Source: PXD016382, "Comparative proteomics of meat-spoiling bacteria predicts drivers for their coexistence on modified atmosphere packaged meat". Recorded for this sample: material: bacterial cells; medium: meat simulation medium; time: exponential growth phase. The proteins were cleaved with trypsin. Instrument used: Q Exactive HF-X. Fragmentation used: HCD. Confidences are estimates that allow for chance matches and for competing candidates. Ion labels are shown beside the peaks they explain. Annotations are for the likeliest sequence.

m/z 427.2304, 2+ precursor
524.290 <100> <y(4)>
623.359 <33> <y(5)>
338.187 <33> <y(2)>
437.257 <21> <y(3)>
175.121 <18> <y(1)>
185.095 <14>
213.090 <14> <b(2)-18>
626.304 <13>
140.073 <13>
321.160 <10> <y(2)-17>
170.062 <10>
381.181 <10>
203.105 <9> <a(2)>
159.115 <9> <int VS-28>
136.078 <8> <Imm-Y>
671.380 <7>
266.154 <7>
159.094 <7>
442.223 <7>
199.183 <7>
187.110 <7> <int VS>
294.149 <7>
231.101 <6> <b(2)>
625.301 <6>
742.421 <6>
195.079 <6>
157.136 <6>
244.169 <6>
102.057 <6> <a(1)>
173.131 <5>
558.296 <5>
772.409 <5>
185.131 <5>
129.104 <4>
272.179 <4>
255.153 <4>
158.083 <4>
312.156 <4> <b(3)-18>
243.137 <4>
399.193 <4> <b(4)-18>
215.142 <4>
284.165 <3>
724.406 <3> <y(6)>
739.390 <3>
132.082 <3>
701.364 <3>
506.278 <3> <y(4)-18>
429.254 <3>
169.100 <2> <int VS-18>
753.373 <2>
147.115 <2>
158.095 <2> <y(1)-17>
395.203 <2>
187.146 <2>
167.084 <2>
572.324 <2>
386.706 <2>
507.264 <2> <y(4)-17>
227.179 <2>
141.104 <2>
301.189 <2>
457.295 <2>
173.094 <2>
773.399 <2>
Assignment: ETVSVYR
Assignment confidence: 0.99
Chemical formula: C37H60N10O13
Theoretical neutral mass: 852.4341 Da
Precursor error: +14.2 ppm
Cleavages seen: 6 of 6
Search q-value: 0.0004
Organism: Carnobacterium maltaromaticum
Measured neutral mass: 852.446 Da